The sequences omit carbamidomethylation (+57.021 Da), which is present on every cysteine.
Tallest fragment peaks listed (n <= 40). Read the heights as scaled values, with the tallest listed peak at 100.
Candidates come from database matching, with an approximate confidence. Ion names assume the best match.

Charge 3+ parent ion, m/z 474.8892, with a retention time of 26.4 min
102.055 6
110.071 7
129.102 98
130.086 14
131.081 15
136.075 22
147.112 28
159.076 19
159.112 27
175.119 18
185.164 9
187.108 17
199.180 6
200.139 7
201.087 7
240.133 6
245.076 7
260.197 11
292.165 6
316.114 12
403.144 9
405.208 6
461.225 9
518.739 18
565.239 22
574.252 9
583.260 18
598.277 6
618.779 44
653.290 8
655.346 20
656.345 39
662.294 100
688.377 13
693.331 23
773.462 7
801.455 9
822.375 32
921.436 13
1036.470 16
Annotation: 662.294 y11++; 618.779 y10++; 822.375 y6; 159.112 a2; 693.331 y5; 565.239 y4; 159.076 internal-SA; 583.260 y9++; 175.119 y1; 518.739 y8++; 187.108 b2; 1036.470 y8; 131.081 internal-SA-CO; 921.436 y7; 316.114 internal-AED; 461.225 y7++; 403.144 internal-SAED; 574.252 y9-H2O++; 653.290 y11-H2O++; 201.087 internal-AE; 245.076 internal-ED; 240.133 b3-H2O; 405.208 y3; 102.055 imm E
Proposed peptide: VSAEDVEKCTER (confidence 0.99)
Formula: C56H95N17O24S
Calculated mass: 1421.6457 Da
Precursor mass error: +0.1 ppm
Matched intensity: 60%
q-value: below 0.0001
Protein: Eukaryotic translation initiation factor 2 subunit 1 (100119627, A0A7M7G423)
Measured neutral mass: 1421.646 Da
Residues the ladder does not order: T10-E11

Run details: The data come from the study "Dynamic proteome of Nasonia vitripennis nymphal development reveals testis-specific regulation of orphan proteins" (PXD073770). The sample originates from Nasonia vitripennis. Peptides were produced with trypsin as the protease. MS/MS acquired on Q Exactive HF.